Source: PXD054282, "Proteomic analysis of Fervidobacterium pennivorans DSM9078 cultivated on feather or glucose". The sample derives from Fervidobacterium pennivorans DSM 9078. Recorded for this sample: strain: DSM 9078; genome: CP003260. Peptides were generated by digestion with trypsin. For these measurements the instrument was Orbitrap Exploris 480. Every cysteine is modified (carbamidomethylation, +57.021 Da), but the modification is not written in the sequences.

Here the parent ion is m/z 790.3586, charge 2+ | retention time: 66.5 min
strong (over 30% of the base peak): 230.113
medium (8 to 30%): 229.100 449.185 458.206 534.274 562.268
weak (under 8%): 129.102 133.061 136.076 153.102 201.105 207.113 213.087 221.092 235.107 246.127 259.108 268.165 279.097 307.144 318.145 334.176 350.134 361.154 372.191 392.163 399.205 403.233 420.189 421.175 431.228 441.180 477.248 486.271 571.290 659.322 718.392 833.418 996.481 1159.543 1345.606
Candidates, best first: {"AYDAYYDLQGICK": "very likely"}
Elemental formula: C71H102N16O23S
Theoretical neutral mass: 1578.7024 Da
Matched intensity: 15%
From protein: Esterase/lipase (Ferpe_1187, H9UCN7)
Location: 78-90
Order not fixed by the main ion series: A1-Y2, L8-Q9, G10-I11, C12-K13
Labelled peaks: 307.144 (y2); 477.248 (y4); 718.392 (y6); 833.418 (y7); 996.481 (y8); 1159.543 (y9); 1345.606 (y11); 235.107 (b2); 350.134 (b3); 421.175 (b4); 129.102 (y1-H2O); 207.113 (a2); 136.076 (immonium Y)